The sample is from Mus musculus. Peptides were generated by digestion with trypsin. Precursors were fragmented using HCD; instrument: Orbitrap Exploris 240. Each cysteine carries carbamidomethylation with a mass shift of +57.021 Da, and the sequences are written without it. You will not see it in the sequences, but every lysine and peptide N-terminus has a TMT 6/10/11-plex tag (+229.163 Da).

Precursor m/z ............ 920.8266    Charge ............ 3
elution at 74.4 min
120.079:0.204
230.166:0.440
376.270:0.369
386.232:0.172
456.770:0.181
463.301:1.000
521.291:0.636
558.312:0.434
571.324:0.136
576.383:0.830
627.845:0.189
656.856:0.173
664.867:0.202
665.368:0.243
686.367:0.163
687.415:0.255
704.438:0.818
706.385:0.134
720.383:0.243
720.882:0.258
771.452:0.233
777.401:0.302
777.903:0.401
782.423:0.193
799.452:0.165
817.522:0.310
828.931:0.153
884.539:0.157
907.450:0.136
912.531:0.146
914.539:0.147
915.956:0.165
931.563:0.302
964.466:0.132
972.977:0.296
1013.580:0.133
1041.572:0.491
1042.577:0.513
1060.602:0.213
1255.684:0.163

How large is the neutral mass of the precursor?
2759.458 Da. Working: subtract the proton mass 1.00728 from the m/z, then multiply by 3.

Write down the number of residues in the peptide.
It contains 20 residues.

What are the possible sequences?
RGDQILEVNGQNFENIQLSK (prob. 0.99)

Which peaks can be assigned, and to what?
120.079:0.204 imm F
230.166:0.440 tag ion
376.270:0.369 y1
386.232:0.172 unknown
456.770:0.181 b6(2+)
463.301:1.000 y2
521.291:0.636 b7(2+)
558.312:0.434 b3
571.324:0.136 unknown
576.383:0.830 y3
627.845:0.189 b9(2+)
656.856:0.173 unknown
664.867:0.202 unknown
665.368:0.243 unknown
686.367:0.163 b4
687.415:0.255 y4-NH3
704.438:0.818 y4
706.385:0.134 unknown
720.383:0.243 b11(2+)
720.882:0.258 b11(2+) 13C
771.452:0.233 a5
777.401:0.302 b12(2+)
777.903:0.401 b12(2+) 13C
782.423:0.193 b5-NH3
799.452:0.165 b5
817.522:0.310 y5
828.931:0.153 unknown
884.539:0.157 a6
907.450:0.136 unknown
912.531:0.146 b6
914.539:0.147 y6-NH3
915.956:0.165 unknown
931.563:0.302 y6
964.466:0.132 unknown
972.977:0.296 unknown
1013.580:0.133 a7
1041.572:0.491 b7
1042.577:0.513 b7 13C
1060.602:0.213 y7
1255.684:0.163 unknown